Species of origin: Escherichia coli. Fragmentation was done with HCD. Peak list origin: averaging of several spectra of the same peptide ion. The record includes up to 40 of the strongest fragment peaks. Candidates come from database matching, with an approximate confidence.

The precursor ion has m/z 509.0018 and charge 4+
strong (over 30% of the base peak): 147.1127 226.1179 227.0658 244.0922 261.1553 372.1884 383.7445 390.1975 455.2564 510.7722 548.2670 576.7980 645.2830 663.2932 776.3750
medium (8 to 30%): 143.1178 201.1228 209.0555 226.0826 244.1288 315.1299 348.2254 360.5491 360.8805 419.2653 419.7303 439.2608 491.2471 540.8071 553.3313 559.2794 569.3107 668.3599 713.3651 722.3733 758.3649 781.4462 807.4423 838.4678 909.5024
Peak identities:
147.1127 → y(1)
226.0826 → b(2)-H2O
227.0658 → b(2)-NH3
244.0922 → b(2)
244.1288 → y(2)-NH3
261.1553 → y(2)
315.1299 → b(3)
372.1884 → y(3)-H2O
390.1975 → y(3)
491.2471 → y(4)
548.2670 → y(5)
645.2830 → y(6)-H2O
663.2932 → y(6)
758.3649 → y(7)-H2O
776.3750 → y(7)
Top candidate: DQAGIDKIM[Carbamidomethyl]IDLDGTENK (prob. 80%); alternatively DQAGIDK[Carbamidomethyl]IMIDLDGTENK (prob. 10%); alternatively DQAGIDKIMID[Carbamidomethyl]LDGTENK (prob. 5%); alternatively DQAGID[Carbamidomethyl]KIMIDLDGTENK (prob. 5%)
Positional isomers that this scan does not fully resolve.
Protein match: Enolase (eno, P0A6P9); Position in protein: 86-103; Organism: Escherichia coli